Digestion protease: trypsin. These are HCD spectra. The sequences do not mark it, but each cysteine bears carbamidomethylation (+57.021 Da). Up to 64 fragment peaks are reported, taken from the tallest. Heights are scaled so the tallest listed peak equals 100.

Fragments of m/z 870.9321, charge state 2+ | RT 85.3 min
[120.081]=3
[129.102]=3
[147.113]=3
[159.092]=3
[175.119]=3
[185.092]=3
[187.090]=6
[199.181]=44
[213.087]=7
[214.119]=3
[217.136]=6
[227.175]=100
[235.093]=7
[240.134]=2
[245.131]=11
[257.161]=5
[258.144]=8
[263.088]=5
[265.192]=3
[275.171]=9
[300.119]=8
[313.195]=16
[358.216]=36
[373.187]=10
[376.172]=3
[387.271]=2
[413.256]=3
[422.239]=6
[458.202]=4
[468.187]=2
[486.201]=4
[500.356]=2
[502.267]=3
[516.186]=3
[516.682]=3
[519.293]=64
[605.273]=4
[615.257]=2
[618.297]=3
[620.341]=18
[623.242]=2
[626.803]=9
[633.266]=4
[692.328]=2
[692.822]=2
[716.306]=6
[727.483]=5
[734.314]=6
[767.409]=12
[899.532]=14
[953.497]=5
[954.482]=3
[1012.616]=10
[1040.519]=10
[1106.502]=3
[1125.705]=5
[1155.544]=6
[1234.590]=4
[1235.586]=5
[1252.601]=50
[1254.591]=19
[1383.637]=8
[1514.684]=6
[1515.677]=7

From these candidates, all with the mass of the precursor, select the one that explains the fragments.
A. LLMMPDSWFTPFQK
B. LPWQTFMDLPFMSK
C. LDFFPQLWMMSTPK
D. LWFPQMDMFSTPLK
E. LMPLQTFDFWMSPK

LLMMPDSWFTPFQK, listed as A.

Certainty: 99%
Peak assignments:
Imm-F	120.081
y1-H2O	129.102
y1	147.113
Imm-W	159.092
int. PD-CO	185.092
a2	199.181
int. PD	213.087
int. LM-CO	217.136
b2	227.175
int. MM-CO	235.093
int. LM	245.131
y2-H2O	257.161
y2-NH3	258.144
int. MM	263.088
y2	275.171
int. PDS	300.119
b3	358.216
int. PFQ	373.187
int. LMM	376.172
y3	422.239
int. PDSW	486.201
y4-NH3	502.267
y4	519.293
y10-NH3^2	618.297
y5	620.341
y10^2	626.803
int. PDSWF	633.266
y11^2	692.328
int. PDSWFT	734.314
y6	767.409
y7	953.497
y8	1040.519
y9	1155.544
y10-H2O	1234.590
y10-H2O+i	1235.586
y10	1252.601
y11	1383.637
y12	1514.684
y12+i	1515.677